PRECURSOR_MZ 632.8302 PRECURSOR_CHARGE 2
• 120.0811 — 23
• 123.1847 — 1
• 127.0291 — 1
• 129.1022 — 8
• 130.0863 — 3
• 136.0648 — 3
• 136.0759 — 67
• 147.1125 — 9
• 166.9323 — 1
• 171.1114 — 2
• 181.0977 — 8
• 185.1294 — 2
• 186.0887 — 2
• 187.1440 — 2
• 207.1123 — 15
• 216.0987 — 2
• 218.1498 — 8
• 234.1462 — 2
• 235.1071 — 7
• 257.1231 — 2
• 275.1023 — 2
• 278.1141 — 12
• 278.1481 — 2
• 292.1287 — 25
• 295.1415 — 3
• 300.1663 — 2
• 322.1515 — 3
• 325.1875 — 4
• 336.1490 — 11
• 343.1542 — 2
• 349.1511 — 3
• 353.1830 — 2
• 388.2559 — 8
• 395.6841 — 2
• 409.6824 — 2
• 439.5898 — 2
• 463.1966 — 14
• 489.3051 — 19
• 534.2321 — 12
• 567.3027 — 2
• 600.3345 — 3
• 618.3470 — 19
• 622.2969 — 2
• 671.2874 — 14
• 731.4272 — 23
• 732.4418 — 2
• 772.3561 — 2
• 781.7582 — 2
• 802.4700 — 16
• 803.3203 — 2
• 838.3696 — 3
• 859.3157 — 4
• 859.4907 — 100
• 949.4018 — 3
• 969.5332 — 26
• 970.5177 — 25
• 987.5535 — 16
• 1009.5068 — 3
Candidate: (carb)-AYQGAIETGLAK [probable]
Precursor error: -0.1 ppm
Intensity explained: 75%
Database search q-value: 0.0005
Neutral mass: 1263.646 Da
Annotated peaks:
859.4907 → y9
136.0759 → immonium Y
969.5332 → y10-H2O
970.5177 → y10-NH3
292.1287 → internal YQ
731.4272 → y7
618.3470 → y6
489.3051 → y5
987.5535 → y10
802.4700 → y8
463.1966 → b4
534.2321 → b5
278.1141 → b2
147.1125 → y1
388.2559 → y4
218.1498 → y2
129.1022 → y1-H2O
600.3345 → y6-H2O
349.1511 → internal YQG
130.0863 → y1-NH3
257.1231 → internal QGA
567.3027 → y11-NH3^2+
171.1114 → internal GL
186.0887 → internal QG
185.1294 → internal AI

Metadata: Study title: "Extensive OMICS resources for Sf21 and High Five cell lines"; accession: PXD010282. The study's record names Spodoptera frugiperda and Trichoplusia ni. The sample: strain: High Five; material: cells; extract: tryptic peptides, high pH reversed-phase prefractionated; method: MaxQuant Andromeda peak list, HCD FTMS. Digested with trypsin. Fragments with a clear isotope pattern were recalculated as singly charged ions.